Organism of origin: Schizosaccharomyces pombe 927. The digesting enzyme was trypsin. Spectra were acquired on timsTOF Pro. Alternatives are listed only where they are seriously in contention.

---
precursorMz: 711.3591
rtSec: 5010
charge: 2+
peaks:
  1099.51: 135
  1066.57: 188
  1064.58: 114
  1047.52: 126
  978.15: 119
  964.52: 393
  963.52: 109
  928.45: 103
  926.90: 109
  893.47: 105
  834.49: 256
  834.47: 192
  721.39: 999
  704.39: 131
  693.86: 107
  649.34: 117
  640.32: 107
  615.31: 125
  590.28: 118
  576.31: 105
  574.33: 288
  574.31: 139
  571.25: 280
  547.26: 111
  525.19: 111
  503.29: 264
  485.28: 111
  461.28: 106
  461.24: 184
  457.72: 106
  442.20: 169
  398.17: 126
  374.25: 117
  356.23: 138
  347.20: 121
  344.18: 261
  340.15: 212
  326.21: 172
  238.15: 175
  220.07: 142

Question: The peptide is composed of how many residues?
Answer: A total of 12 residues.

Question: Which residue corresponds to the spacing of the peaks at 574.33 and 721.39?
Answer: Observed 147.06, residue mass 147.07, matched to phenylalanine (F).

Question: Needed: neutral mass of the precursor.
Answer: 1420.704 Da, obtained as 2 × (m/z − 1.00728).

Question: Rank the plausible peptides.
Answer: EDITELFAEQVK
How sure: near certain, 99%
Other possibilities: n/a

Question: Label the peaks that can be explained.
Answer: 374.25: y3, 503.29: y4, 574.33: y5, 721.39: y6, 834.47: y7, 963.52: y8, 1064.58: y9, 356.23: y3-H2O, 485.28: y4-H2O, 1047.52: y9-NH3, 340.15: b3-H2O, 344.18: internal ITE, 461.24: internal ELFA

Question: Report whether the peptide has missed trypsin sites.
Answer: The peptide contains none.

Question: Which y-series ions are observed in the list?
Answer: y3, y4, y5, y6, y7, y8 and y9.